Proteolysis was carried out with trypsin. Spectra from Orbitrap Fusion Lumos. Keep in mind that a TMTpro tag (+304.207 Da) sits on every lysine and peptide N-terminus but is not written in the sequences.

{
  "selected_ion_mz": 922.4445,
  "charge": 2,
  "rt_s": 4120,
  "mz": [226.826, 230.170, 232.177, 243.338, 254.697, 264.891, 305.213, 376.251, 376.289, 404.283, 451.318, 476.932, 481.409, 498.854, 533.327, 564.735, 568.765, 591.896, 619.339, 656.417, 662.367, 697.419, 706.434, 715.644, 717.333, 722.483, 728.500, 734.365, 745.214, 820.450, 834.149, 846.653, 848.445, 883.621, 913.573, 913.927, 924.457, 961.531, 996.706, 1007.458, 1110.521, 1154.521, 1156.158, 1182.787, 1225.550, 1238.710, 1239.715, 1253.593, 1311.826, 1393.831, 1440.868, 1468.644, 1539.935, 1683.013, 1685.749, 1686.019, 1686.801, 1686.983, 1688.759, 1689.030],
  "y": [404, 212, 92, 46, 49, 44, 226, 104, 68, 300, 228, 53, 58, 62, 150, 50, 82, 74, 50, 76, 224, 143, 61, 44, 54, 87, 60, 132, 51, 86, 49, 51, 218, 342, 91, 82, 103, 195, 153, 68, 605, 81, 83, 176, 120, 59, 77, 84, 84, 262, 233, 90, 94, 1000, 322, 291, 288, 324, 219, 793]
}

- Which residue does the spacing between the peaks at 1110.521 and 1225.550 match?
  Peak-to-peak difference 115.029; matches asparagine (N) with deamidation, residue mass 115.027.

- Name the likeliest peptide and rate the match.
  ANEN[Deamidated]GESFVAMVDR
Est. probability: 0.99
Also possible: -

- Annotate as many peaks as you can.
  305.21: tag ion, 376.25: b1, 619.34: b3, 717.33: b4-NH3, 734.37: b4, 913.93: parent-NH3^2+, 924.46: y8, 1007.46: b7, 1110.52: y10, 1154.52: b8, 1225.55: y11, 1253.59: b9, 1468.64: y13

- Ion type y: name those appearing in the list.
  y8, y10, y11 and y13.